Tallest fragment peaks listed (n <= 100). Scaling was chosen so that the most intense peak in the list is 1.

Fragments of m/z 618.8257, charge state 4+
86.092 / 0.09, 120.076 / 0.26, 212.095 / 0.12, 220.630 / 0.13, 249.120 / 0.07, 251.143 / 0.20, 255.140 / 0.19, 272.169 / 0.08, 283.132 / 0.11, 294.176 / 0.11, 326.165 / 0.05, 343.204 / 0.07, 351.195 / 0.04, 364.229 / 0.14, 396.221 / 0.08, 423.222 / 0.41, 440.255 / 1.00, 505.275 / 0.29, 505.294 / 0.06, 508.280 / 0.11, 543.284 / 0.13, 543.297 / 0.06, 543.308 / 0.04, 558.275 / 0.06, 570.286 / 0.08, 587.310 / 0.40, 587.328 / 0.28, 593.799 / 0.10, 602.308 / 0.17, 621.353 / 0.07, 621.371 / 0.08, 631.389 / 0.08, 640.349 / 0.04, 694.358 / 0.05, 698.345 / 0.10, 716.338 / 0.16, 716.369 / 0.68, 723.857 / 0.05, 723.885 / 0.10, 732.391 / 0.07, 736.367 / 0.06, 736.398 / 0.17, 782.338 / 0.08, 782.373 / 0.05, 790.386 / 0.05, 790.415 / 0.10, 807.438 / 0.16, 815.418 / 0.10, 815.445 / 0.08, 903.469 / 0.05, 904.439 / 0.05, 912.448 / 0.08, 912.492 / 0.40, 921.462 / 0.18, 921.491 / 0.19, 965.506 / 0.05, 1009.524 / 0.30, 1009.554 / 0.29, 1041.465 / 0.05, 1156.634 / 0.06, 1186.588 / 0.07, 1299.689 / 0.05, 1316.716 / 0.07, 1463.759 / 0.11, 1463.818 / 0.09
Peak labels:
440.255: y4
716.369: y6
423.222: internal PPVE
912.492: y8
505.275: y9++
1009.554: y9
587.328: y5
921.491: b9
736.398: b7
602.308: b12++
807.438: b8
364.229: b3
1463.759: b14
508.280: b5
593.799: b12-NH3++
723.885: b14-NH3++
621.371: b6
815.445: y7
396.221: internal PNAL
272.169: y2
1186.588: b12-NH3
1316.716: b13
343.204: y3
732.391: b14++
558.275: b11-NH3++
1156.634: y10
904.439: b9-NH3
903.469: b9-H2O
1299.689: b13-NH3
Putative peptide: LHLSGIDANPNALFPPVEFPAPR
Match confidence: very strong
Mods: none | Formula: C115H174N30O31 | Calculated monoisotopic mass: 2471.2961 Da | Share of listed intensity explained: 58% | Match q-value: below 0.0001 | Source protein: Fatty acid synthase (FASN, P49327) | Location: 803-825 | Order taken from the database: L1-L3, S4-G5, P10-A12, P22-R23

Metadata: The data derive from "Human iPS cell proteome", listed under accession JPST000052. organism=Homo sapiens. The sample: strain: 201B7 (induced pluripotent stem cell line); material: cells. The digestion used trypsin. The data come from TripleTOF 5600.